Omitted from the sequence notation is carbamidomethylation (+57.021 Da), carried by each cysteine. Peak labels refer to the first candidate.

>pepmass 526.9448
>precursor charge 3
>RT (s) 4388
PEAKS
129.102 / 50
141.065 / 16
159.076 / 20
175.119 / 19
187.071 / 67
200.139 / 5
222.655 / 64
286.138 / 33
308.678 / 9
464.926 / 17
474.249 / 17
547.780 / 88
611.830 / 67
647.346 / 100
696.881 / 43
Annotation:
m/z 647.346: y11 2+
m/z 547.780: y9 2+
m/z 611.830: y10 2+
m/z 187.071: b2
m/z 222.655: y3 2+
m/z 696.881: y12 2+
m/z 286.138: b3
m/z 159.076: a2
m/z 175.119: y1
m/z 464.926: y12 3+
m/z 474.249: y8 2+
m/z 308.678: y5 2+
m/z 200.139: internal AK
Possible peptides: {"GEVAKFTTEGDLRR": "firm"}
Mods: none
Monoisotopic mass: 1577.8162 Da
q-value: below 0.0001
Protein match: Small ribosomal subunit protein uS13 (rpsM, Q88QL3)
Order not shown by the fragments: G1-E2, T7-E9, G10-D11, L12-R13

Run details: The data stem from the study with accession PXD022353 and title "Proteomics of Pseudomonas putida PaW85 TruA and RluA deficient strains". In terms of species, the sample is from Pseudomonas putida KT2440. Sample details: strain: PaW85 (KT2440 isogenic); material: whole cells; genotype: rluA deletion; medium: M9 glucose + casamino acids; time: mid-log phase. Protein cleavage by trypsin. Instrument = LTQ Orbitrap XL.